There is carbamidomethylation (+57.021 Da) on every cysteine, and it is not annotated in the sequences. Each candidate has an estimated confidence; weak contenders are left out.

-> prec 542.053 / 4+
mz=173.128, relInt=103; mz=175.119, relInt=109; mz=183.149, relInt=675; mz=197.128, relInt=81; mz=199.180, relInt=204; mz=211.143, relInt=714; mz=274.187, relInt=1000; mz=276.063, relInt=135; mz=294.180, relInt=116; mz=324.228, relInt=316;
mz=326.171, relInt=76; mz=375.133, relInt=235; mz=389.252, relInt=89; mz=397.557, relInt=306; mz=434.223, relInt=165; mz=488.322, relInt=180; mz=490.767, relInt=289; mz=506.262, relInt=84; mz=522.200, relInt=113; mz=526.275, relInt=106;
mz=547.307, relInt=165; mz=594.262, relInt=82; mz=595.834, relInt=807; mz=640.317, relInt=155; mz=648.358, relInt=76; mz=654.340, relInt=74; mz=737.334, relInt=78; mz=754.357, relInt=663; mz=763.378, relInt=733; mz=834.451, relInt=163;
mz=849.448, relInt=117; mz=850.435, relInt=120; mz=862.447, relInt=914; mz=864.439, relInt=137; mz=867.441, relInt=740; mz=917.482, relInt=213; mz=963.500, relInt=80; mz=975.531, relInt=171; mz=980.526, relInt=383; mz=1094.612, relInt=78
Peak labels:
mz,ion
175.119,y1
183.149,internal LP-CO
211.143,internal LP
274.187,y2
276.063,internal CD
324.228,internal LPL
375.133,internal VCD
389.252,b3
397.557,y10^3
434.223,y7^2
488.322,b4
490.767,y8^2
522.200,internal FVCD
526.275,y4
547.307,y9^2
595.834,y10^2
640.317,y5
648.358,b5
737.334,y6-NH3
754.357,y6
763.378,b6
834.451,a7
862.447,b7
867.441,y7
963.500,y8-NH3
975.531,b8
980.526,y8
Shortlist:
* KLFVCDVLPLIINNHDVR - 0.99
Bonds covered: 14 of 17
Protein's organism: Homo sapiens
Neutral mass: 2164.183 Da
Residues whose order the peaks leave open: K1-F3, H15-D16

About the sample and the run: Sample organism: Homo sapiens. Sample conditions: strain: K562; treatment: none (nuclear proteome); extract: nuclear extract, FASP digest; method: label-free, SAX fractionation; fraction: SAX pH 4. Proteins were digested with trypsin. Peptide fragmentation: HCD.